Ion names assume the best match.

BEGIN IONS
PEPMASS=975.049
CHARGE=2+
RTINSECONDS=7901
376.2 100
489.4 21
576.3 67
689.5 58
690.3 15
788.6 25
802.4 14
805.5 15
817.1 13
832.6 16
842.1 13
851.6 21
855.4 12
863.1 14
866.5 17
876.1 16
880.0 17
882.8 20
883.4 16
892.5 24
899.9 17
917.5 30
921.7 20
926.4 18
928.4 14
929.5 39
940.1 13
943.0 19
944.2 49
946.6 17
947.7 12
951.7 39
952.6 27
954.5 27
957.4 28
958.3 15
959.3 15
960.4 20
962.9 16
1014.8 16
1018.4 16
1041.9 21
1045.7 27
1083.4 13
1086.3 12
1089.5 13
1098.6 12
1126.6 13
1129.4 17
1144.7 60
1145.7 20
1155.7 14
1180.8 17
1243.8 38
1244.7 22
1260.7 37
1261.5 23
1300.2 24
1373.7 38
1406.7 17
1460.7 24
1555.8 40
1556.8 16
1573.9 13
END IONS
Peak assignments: 376.2 [y_1] | 489.4 [y_2] | 576.3 [y_3] | 689.5 [y_4] | 788.6 [y_5] | 917.5 [y_6] | 1045.7 [y_7] | 1144.7 [y_8] | 1243.8 [y_9] | 1406.7 [y_10] | 805.5 [b_8] | 1260.7 [b_12] | 1373.7 [b_13] | 1460.7 [b_14] | 1573.9 [b_15] | 1555.8 [b_15-H2O] | 690.3 [y_4 13C] | 1145.7 [y_8 13C] | 1244.7 [y_9 13C] | 1261.5 [b_12 13C] | 1556.8 [b_15-H2O 13C]
Peptide candidates:
1) SGGVNQYVVQEVLSIK[TMT6plex] (secure)
PTMs: a TMT 6/10/11-plex tag on K16; Molecular formula: C84[13C]4H146N21[15N]O27; Calculated monoisotopic mass: 1948.0832 Da; Bonds covered: 10 of 15; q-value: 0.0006; Protein's organism: Homo sapiens; Precursor neutral mass: 1948.083 Da; Residues the ladder does not order: S1-Q6

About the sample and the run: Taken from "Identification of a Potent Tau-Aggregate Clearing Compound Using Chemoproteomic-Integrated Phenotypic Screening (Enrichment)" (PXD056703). Species sampled: Homo sapiens. The peptides come from proteins digested with trypsin. Instrument and fragmentation method: Orbitrap Fusion Lumos, CID. Expect fragment mass errors of up to 0.5 m/z.